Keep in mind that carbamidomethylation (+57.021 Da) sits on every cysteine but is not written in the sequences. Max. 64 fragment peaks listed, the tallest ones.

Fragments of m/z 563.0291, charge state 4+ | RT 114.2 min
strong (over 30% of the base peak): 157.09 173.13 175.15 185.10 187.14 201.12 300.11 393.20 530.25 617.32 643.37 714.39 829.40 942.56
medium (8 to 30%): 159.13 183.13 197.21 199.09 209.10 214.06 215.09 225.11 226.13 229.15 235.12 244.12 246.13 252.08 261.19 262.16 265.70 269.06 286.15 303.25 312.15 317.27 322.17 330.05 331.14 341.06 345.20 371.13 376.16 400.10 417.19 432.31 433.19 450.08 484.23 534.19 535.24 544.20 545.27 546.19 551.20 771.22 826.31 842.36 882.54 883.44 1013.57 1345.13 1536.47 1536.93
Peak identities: [(175.15, "y1 +R"), (246.13, "y2 +A"), (393.20, "y3 +F"), (197.21, "y3²⁺"), (530.25, "y4 +H"), (265.70, "y4²⁺"), (617.32, "y5 +S"), (829.40, "y7 +LV"), (544.20, "y9²⁺ +EE"), (551.20, "y13³⁺"), (882.54, "y14²⁺ +L"), (286.15, "b2 +[+43.0058]-NK"), (244.12, "b4²⁺ +AE"), (300.11, "b5²⁺ +L"), (714.39, "b6 +D"), (157.09, "y1-H2O"), (229.15, "y2-NH3"), (376.16, "y3-NH3"), (535.24, "y9-H2O²⁺"), (269.06, "b2-NH3"), (826.31, "b7-NH3 or y13²⁺")]
Hits:
1. [+43.0058]-NKAELDEYREELVSHFAR: 85%
Calculated monoisotopic mass: 2248.0873 Da | Precursor mass error: +0.0 ppm | Intensity explained: 44% | Organism: Escherichia coli | Precursor neutral mass: 2248.087 Da | Order not shown by the fragments: N1-K2, A3-E4, E7-R9, L12-V13

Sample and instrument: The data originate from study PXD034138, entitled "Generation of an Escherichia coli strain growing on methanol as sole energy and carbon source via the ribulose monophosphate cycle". Organism(s): Escherichia coli. The study compares the proteome of an ancestral methanol-dependent Escherichia coli strain (BW25113 ΔfrmA ΔtpiA expressing mdh, hps and phi) grown on methanol plus pyruvate with that of an evolved synthetic methylotroph grown on methanol alone. Five biological replicate cultures per strain were harvested at mid-exponential phase and analysed by label-free proteomics. Proteins were proteolysed with trypsin. Data were collected on Orbitrap Fusion Lumos. The fragment scans are low resolution (about ±0.5 m/z).